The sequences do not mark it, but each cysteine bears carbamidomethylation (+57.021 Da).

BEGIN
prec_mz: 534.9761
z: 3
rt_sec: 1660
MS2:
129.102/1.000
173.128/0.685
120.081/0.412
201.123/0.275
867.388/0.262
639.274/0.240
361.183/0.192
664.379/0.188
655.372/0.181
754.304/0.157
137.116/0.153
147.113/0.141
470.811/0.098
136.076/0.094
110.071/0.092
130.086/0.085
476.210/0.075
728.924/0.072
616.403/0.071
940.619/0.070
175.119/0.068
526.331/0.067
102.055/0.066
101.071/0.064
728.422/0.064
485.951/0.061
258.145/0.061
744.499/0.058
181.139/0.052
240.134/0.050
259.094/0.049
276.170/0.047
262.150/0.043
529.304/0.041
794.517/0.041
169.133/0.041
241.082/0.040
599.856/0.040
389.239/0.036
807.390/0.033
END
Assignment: FKEEEPVKKVLEK (confidence 99%)
Mods: none; Formula: C74H123N17O22; Monoisotopic mass: 1601.9029 Da; Matched intensity: 51%; Measured neutral mass: 1601.906 Da; Residues the ladder does not order: P6-V7, K9-V10
Interpreted peaks:
E immonium	102.055
F immonium	120.081
y1-H2O	129.102
y1-NH3	130.086
y1	147.113
y2-H2O	258.145
b2	276.170
y3	389.239
y8²⁺	470.811
y12³⁺	485.951
y9-H2O²⁺	526.331
parent-NH3³⁺	529.304
y10²⁺	599.856
y5	616.403
b11-H2O²⁺	655.372
b11²⁺	664.379
y12²⁺	728.422
y12²⁺ M+1	728.924
y6	744.499
y8	940.619

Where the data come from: The specimen is from Homo sapiens. Conditions of this sample: strain: MCF-7; material: cell lysate; method: SILAC, Q Exactive; silac pair: MCF-7 vs MCF-7 control. The fragments were produced by HCD.